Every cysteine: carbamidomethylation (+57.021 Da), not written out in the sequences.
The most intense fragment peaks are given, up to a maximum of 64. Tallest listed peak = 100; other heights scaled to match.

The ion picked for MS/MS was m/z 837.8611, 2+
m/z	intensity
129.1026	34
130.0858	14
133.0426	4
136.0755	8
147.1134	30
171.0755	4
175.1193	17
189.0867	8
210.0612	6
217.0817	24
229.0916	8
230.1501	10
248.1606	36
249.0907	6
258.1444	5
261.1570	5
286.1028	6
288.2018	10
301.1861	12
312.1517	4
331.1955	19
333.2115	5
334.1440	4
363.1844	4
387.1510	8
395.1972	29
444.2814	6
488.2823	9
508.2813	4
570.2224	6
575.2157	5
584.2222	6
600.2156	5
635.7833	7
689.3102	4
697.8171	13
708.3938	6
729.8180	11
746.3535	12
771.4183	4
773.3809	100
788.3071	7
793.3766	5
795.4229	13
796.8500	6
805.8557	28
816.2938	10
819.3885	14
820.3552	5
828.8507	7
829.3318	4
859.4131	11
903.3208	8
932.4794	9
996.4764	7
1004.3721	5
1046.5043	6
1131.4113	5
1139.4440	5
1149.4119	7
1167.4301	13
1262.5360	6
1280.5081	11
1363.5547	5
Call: TDSTCNHSTYIM[Oxidation]TK - 99%
Formula: C67H107N19O27S2
Error: +3.1 ppm
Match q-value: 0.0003
Neutral mass: 1673.708 Da
Annotation: y1-18 (129.1026), y1-17 (130.0858), imm(C(cam)) (133.0426), imm(Y) (136.0755), y1 (147.1134), a2 (189.0867), b2 (217.0817), y2-18 (230.1501), y2 (248.1606), internal M[Oxidation]T (249.0907), b3-18 (286.1028), y3-64 (331.1955), b4-18 (387.1510), y3 (395.1972), y4-64 (444.2814), y4 (508.2813), b10-18^2 (575.2157), b10^2 (584.2222), y10^2 (635.7833), y12-64^2 (697.8171), y6-64 (708.3938), y12^2 (729.8180), y7-64 (795.4229), precursor-64^2 (805.8557), b7 (816.2938), precursor-18^2 (828.8507), precursor-17^2 (829.3318), y7 (859.4131), b8 (903.3208), y8-64 (932.4794), y8 (996.4764), b9 (1004.3721), a10 (1139.4440), b10-18 (1149.4119), b10 (1167.4301), b11 (1280.5081), b12-64 (1363.5547)

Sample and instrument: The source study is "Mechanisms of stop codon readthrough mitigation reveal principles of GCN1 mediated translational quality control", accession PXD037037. Species in the dataset: Caenorhabditis elegans and Homo sapiens. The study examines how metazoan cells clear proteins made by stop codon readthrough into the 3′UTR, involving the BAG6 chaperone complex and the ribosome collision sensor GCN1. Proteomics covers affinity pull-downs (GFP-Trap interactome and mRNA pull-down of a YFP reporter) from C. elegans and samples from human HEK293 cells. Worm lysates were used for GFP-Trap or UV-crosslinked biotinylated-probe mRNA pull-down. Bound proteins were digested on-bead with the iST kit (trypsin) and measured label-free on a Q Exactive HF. Protein cleavage by trypsin. Note that the data were acquired on Q Exactive HF with HCD fragmentation.